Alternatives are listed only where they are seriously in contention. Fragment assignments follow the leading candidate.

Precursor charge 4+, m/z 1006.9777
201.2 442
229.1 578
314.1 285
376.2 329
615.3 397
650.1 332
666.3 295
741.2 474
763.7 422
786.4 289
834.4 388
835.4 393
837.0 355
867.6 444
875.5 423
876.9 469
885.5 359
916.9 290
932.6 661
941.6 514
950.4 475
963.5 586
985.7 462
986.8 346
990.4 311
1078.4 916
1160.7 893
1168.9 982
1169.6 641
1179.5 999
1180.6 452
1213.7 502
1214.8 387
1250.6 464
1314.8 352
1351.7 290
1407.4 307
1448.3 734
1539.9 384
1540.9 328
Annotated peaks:
- a2, 201.2
- b2, 229.1
- b3, 376.2
- b7, 786.4
- y7, 834.4
- y8, 963.5
- y9, 1078.4
- y21²⁺, 1168.9
- y10, 1179.5
- y10 M+1, 1180.6
- b11, 1213.7
- b11 M+1, 1214.8
- y11, 1250.6
- y12, 1351.7
Peptide call: DIFPVTIKNNAPTDYPIGSTPITW[Dioxidation]TATDENNNEDTK
Conf.: speculative, 35%
Precursor neutral mass: 4023.882 Da

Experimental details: Experimental condition: organism: Ruminiclostridium cellulolyticum + Desulfovibrio vulgaris + Methanospirillum hungatei + Methanosaeta concilii; strain: H10 + Hildenborough + JF-1 + GP6; material: cells (quad-culture cell pellet); medium: modified VM medium with 10 g/L cellulose. Proteolysis was carried out with trypsin. Fragment spectra were generated by HCD and measured on LTQ Orbitrap Elite. Fragments were measured at unit resolution, so match them within 0.5 m/z.